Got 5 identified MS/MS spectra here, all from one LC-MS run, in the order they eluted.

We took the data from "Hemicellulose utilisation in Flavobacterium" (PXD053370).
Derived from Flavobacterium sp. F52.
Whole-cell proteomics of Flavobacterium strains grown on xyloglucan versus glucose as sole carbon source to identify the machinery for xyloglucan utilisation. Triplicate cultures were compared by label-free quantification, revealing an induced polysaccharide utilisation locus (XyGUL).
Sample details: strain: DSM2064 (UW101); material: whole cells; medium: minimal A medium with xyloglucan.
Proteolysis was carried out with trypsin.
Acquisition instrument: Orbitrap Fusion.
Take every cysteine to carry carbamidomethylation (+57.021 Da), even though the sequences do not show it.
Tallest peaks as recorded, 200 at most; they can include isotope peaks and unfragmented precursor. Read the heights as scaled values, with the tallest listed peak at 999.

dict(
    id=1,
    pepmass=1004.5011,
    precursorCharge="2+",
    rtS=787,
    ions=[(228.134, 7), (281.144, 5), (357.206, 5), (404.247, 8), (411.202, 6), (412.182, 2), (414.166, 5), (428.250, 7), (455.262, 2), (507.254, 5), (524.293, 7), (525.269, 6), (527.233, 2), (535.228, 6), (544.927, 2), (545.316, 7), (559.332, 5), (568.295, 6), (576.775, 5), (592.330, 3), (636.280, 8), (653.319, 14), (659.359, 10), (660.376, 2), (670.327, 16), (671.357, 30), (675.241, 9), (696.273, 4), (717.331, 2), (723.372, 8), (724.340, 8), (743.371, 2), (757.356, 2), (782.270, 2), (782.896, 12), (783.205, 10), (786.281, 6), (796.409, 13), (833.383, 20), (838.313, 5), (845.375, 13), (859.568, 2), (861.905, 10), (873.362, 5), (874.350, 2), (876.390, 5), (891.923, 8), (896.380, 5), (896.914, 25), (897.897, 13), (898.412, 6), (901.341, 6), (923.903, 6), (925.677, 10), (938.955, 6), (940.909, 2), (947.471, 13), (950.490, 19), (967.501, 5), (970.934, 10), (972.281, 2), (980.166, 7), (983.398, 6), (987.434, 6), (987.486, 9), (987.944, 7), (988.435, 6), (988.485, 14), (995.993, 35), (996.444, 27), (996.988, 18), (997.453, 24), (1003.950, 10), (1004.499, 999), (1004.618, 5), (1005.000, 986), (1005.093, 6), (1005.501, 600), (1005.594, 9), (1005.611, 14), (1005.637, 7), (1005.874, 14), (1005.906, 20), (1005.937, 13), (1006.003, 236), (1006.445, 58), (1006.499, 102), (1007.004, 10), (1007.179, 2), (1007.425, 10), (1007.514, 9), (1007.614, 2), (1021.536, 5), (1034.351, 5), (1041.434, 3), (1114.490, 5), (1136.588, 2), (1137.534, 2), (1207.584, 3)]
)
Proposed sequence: NLSNLQPAEGSTHNQNKR (very likely, 90%)
Formula: C81H134N30O30; Bonds covered: 6 of 17; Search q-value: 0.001; Precursor neutral mass: 2006.988 Da
Fragment annotation: 545.316 is y4+, 659.359 is y5+, 796.409 is y6+, 947.471 is y17++, 228.134 is b2+, 967.501 is b9+, 576.775 is y10-H2O++, 938.955 is y17-NH3++, 411.202 is b4-H2O+, 412.182 is b4-NH3+, 524.293 is b5-H2O+, 525.269 is b5-NH3+, 653.319 is b6-NH3+, 995.993 is precursor-NH3++, 1004.499 is precursor++, 428.250 is internal-LSNL, 1005.000 is precursor++ iso1, 1005.501 is precursor++ iso2

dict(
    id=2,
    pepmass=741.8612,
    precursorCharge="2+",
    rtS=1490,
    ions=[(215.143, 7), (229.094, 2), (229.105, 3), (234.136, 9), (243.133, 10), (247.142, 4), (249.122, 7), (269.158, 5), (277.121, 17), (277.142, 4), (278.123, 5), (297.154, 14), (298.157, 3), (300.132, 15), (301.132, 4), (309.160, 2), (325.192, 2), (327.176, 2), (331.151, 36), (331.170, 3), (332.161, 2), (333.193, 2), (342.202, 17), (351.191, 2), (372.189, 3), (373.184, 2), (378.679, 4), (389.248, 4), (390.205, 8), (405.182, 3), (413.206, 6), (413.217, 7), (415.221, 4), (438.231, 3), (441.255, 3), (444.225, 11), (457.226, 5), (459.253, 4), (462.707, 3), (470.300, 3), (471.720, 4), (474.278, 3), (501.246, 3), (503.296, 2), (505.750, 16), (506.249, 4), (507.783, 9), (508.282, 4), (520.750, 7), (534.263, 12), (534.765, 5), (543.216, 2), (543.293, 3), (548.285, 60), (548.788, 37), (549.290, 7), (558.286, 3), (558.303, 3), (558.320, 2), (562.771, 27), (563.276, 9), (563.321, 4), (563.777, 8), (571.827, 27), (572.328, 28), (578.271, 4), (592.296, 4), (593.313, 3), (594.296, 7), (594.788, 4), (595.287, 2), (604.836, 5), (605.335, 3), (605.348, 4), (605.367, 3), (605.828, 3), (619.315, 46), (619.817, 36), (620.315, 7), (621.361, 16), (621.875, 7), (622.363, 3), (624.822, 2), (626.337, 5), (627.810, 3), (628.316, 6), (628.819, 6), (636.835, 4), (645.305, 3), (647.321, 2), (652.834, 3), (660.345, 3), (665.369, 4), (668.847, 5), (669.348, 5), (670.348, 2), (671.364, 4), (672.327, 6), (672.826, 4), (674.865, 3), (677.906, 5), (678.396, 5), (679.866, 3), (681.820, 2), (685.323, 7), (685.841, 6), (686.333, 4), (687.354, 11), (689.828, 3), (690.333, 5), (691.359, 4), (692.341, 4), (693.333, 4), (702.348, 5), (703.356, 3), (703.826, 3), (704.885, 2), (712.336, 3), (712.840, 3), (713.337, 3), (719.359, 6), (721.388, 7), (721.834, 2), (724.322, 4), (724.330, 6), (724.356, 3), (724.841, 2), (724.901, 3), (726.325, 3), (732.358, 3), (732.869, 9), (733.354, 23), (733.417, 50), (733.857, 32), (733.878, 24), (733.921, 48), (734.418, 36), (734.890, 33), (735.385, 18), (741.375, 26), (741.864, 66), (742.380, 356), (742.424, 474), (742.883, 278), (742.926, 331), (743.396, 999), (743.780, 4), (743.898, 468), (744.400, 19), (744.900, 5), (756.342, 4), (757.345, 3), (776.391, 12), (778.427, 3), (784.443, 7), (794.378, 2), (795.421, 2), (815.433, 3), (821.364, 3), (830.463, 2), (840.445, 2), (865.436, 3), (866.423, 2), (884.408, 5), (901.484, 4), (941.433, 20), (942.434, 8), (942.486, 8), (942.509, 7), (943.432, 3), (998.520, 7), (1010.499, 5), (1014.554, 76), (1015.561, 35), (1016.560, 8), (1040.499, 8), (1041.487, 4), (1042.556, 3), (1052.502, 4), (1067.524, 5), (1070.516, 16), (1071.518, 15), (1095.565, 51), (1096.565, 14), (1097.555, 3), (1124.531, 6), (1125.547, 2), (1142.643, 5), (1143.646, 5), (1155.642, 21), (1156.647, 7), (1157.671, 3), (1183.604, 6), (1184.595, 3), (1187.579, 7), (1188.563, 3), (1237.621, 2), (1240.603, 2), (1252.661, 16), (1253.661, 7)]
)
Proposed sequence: NNAIEFEEFNKK (very likely, 90%)
Formula: C66H99N17O22; Bonds covered: 5 of 11; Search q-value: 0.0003; Precursor neutral mass: 1481.708 Da
Fragment annotation: 389.248 is y3+, 665.369 is y5+, 1070.516 is y8+, 1183.604 is y9+, 592.296 is y9++, 229.094 is b2+, 300.132 is b3+, 413.217 is b4+, 776.391 is y6-H2O+, 1052.502 is y8-H2O+, 1237.621 is y10-NH3+, 619.315 is y10-NH3++, 732.869 is precursor-H2O++, 733.354 is precursor-NH3++, 741.864 is precursor++, 301.132 is b3+ iso1, 619.817 is y10-NH3++ iso1, 620.315 is y10-NH3++ iso2, 733.857 is precursor-NH3++ iso1, 1071.518 is y8+ iso1

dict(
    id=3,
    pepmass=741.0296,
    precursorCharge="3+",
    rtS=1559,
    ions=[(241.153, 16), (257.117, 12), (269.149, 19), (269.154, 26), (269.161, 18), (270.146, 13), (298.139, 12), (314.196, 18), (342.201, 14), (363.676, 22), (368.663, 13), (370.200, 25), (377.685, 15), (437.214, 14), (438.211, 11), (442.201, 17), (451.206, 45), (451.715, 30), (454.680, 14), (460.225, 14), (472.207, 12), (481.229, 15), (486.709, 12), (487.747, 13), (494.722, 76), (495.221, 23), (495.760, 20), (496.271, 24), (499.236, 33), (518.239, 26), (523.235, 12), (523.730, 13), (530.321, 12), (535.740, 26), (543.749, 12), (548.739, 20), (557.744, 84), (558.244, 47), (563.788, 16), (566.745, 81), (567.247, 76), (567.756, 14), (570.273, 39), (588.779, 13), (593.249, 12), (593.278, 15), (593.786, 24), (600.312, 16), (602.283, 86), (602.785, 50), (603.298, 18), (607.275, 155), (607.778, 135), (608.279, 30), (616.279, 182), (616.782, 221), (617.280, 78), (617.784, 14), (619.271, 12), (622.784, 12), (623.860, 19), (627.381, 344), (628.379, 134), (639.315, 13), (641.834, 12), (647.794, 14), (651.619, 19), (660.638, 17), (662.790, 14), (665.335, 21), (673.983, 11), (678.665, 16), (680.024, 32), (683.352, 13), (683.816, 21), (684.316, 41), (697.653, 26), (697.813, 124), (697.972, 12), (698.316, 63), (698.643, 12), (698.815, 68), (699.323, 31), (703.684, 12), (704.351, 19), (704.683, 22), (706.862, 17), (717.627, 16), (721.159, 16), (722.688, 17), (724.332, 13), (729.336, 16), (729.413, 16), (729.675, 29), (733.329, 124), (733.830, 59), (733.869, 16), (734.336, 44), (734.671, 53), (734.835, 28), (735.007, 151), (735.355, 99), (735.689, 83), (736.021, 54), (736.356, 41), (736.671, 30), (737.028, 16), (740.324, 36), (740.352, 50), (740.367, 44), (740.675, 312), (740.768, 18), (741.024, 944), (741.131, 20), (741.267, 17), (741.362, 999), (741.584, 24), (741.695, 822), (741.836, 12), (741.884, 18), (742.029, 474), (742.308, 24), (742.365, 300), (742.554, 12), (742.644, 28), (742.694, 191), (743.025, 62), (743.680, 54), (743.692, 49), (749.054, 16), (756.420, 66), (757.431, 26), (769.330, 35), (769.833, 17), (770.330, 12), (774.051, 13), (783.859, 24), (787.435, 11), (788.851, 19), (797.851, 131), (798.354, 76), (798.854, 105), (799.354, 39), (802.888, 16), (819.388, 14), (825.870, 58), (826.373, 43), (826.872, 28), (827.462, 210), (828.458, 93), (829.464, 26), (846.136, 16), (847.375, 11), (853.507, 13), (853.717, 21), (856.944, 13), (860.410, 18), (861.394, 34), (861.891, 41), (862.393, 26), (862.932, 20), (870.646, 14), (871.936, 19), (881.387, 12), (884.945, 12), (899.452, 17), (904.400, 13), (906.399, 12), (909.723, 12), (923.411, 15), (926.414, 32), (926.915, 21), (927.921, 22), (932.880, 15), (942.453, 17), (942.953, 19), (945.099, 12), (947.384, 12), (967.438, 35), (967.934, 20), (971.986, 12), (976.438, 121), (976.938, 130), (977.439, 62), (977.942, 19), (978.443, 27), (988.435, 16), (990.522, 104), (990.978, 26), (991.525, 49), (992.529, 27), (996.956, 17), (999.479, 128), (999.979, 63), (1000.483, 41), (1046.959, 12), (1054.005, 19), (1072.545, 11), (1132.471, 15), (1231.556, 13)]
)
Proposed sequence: GGDLHHHFSGSVYAEPLLER (very likely, 90%)
Formula: C99H145N29O30; Bonds covered: 10 of 19; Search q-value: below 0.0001; Precursor neutral mass: 2220.067 Da
Fragment annotation: 530.321 is y4+, 627.381 is y5+, 314.196 is y5++, 756.420 is y6+, 827.462 is y7+, 990.522 is y8+, 495.760 is y8++, 1054.005 is y18++, 451.206 is b8++, 988.435 is b9+, 494.722 is b9++, 523.235 is b10++, 1132.471 is b11+, 566.745 is b11++, 1231.556 is b12+, 616.279 is b12++, 697.813 is b13++, 733.329 is b14++, 797.851 is b15++, 370.200 is y6-NH3++, 1072.545 is y9-NH3+, 862.932 is y15-NH3++, 368.663 is b7-H2O++, 442.201 is b8-H2O++, 557.744 is b11-H2O++, 607.275 is b12-H2O++, 724.332 is b14-H2O++, 788.851 is b15-H2O++, 735.355 is precursor-NH3+++, 741.024 is precursor+++, 298.139 is internal-AEP, 495.221 is b9++ iso1, 558.244 is b11-H2O++ iso1, 567.247 is b11++ iso1, 607.778 is b12-H2O++ iso1, 608.279 is b12-H2O++ iso2, 616.782 is b12++ iso1, 617.280 is b12++ iso2, 617.784 is b12++ iso3, 628.379 is y5+ iso1, 698.316 is b13++ iso1, 698.815 is b13++ iso2, 699.323 is b13++ iso3, 733.830 is b14++ iso1, 734.336 is b14++ iso2, 734.835 is b14++ iso3, 735.689 is precursor-NH3+++ iso1, 736.021 is precursor-NH3+++ iso2, 736.356 is precursor-NH3+++ iso3, 741.362 is precursor+++ iso1, 741.695 is precursor+++ iso2, 742.029 is precursor+++ iso3, 757.431 is y6+ iso1, 798.354 is b15++ iso1, 798.854 is b15++ iso2, 799.354 is b15++ iso3, 828.458 is y7+ iso1, 829.464 is y7+ iso2, 991.525 is y8+ iso1, 992.529 is y8+ iso2

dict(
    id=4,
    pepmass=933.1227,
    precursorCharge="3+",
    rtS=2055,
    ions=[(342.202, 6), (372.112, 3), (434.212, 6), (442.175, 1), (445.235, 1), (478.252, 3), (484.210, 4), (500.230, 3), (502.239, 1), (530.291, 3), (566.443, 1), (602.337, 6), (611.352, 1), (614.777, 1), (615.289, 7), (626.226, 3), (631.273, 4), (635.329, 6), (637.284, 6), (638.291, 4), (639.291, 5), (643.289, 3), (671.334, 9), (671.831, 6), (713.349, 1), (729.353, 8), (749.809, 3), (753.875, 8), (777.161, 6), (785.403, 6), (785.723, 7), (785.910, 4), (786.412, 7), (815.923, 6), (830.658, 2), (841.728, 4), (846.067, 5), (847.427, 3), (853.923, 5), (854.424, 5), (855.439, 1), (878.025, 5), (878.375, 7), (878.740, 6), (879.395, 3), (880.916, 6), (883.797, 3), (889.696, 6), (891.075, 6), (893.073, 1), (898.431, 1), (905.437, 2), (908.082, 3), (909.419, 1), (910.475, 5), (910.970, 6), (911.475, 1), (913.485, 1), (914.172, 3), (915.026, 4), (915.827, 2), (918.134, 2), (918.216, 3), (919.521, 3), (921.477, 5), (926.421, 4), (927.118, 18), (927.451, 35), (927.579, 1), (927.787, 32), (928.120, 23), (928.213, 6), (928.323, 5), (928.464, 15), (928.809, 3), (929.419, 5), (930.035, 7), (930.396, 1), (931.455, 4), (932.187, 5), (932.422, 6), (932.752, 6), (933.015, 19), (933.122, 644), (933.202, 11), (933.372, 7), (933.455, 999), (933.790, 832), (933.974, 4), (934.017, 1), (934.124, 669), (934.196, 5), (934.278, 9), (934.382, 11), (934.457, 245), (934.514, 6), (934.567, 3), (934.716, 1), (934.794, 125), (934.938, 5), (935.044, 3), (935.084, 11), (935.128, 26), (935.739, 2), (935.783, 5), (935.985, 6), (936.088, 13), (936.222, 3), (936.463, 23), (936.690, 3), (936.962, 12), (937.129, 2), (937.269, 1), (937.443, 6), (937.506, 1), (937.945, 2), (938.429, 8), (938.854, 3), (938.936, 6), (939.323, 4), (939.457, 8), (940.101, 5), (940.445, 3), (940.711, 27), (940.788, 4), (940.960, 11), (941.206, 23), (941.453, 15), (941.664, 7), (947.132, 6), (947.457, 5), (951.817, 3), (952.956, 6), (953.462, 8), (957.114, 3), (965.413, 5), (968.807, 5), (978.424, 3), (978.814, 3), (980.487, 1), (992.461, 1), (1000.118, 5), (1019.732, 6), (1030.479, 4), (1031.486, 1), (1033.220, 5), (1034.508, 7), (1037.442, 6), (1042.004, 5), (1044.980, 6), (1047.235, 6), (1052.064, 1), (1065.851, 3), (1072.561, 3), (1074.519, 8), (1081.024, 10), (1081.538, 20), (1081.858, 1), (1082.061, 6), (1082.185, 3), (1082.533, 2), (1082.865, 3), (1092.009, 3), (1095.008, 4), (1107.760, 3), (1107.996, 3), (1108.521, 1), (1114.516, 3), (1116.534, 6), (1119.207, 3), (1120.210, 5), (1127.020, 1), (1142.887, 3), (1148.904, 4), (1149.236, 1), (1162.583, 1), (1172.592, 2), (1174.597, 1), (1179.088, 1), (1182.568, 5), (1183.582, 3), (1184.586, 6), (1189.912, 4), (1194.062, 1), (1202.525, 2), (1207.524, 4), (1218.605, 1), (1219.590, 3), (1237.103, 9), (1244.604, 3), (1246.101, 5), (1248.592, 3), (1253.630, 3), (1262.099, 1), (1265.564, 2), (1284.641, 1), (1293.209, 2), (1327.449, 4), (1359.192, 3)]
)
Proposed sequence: EALEGHPELELTHIHLNDDTVAGMR (very likely, 90%)
Formula: C119H189N35O41S; Bonds covered: 8 of 24; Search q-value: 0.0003; Precursor neutral mass: 2796.346 Da
Fragment annotation: 434.212 is y4+, 978.424 is y9+, 614.777 is y11++, 671.334 is y12++, 1081.024 is y19++, 500.230 is b5+, 637.284 is b6+, 1218.605 is b11+, 785.403 is b14++, 853.923 is b15++, 910.475 is b16++, 1182.568 is b21++, 927.118 is precursor-H2O+++, 927.451 is precursor-NH3+++, 933.122 is precursor+++, 638.291 is b6+ iso1, 671.831 is y12++ iso1, 785.910 is b14++ iso1, 786.412 is b14++ iso2, 854.424 is b15++ iso1, 910.970 is b16++ iso1, 911.475 is b16++ iso2, 927.787 is precursor-NH3+++ iso1, 928.120 is precursor-NH3+++ iso2, 933.455 is precursor+++ iso1, 933.790 is precursor+++ iso2, 934.124 is precursor+++ iso3

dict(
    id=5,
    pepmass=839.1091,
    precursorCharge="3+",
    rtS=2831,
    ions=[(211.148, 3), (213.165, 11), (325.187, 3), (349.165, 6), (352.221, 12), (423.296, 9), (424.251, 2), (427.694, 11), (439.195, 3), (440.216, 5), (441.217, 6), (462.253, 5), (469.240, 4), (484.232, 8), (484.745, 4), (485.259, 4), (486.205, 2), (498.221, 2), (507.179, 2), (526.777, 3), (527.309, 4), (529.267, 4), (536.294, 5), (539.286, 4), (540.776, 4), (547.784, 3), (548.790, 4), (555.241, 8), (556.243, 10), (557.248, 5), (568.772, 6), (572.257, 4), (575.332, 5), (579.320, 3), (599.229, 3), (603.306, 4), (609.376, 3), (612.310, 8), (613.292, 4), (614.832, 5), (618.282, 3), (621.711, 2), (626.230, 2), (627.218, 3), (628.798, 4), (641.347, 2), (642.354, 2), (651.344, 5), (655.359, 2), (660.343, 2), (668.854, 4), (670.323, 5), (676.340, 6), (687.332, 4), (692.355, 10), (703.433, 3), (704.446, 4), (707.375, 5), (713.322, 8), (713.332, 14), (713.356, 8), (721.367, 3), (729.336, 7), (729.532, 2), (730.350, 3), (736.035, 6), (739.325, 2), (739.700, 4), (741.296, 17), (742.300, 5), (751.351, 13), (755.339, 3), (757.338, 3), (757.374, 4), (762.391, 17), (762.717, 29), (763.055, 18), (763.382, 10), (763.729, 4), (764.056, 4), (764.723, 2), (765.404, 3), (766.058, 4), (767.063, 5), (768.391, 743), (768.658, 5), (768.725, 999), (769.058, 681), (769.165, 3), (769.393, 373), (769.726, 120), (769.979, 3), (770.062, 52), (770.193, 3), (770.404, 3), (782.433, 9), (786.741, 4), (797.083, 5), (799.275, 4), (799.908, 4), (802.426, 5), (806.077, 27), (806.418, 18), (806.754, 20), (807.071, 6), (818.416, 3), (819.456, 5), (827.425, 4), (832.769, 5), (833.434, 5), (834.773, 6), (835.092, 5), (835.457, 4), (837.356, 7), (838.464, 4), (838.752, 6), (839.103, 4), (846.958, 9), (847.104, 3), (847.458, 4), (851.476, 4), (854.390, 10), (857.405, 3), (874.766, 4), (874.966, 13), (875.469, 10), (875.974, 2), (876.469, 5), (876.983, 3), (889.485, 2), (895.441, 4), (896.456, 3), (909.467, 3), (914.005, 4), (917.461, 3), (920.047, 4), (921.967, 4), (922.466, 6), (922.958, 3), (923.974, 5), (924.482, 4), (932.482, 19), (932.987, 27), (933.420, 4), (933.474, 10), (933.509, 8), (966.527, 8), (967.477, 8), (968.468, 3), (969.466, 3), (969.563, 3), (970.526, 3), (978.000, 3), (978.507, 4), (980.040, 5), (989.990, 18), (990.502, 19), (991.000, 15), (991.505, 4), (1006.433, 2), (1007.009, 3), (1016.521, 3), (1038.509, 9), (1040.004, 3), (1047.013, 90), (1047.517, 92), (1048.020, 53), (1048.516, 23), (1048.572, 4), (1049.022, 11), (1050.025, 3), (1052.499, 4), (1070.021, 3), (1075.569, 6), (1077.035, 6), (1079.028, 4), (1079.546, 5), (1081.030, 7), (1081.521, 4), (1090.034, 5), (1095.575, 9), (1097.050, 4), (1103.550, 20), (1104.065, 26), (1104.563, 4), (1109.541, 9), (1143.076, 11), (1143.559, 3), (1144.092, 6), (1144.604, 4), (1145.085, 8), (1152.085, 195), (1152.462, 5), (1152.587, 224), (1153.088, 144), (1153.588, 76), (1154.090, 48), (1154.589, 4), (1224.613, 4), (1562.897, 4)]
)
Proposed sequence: VIPIDDNGELIIEEFDKLLSDK (very likely, 90%)
Formula: C113H183N25O39; Bonds covered: 10 of 21; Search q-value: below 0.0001; Precursor neutral mass: 2514.305 Da
Fragment annotation: 462.253 is y4+, 575.332 is y5+, 703.433 is y6+, 352.221 is y6++, 547.784 is y9++, 612.310 is y10++, 668.854 is y11++, 874.966 is y15++, 1047.013 is y18++, 1103.550 is y19++, 1152.085 is y20++, 768.391 is y20+++, 423.296 is b4+, 603.306 is y10-H2O++, 660.343 is y11-NH3++, 1038.509 is y18-NH3++, 1143.076 is y20-H2O++, 1143.559 is y20-NH3++, 1075.569 is b19-NH3++, 833.434 is precursor-NH3+++, 839.103 is precursor+++, 485.259 is internal-IIEE, 555.241 is internal-PIDDN, 768.725 is y20+++ iso1, 769.058 is y20+++ iso2, 769.393 is y20+++ iso3, 875.469 is y15++ iso1, 875.974 is y15++ iso2, 876.469 is y15++ iso3, 1047.517 is y18++ iso1, 1048.020 is y18++ iso2, 1048.516 is y18++ iso3, 1152.587 is y20++ iso1, 1153.088 is y20++ iso2, 1153.588 is y20++ iso3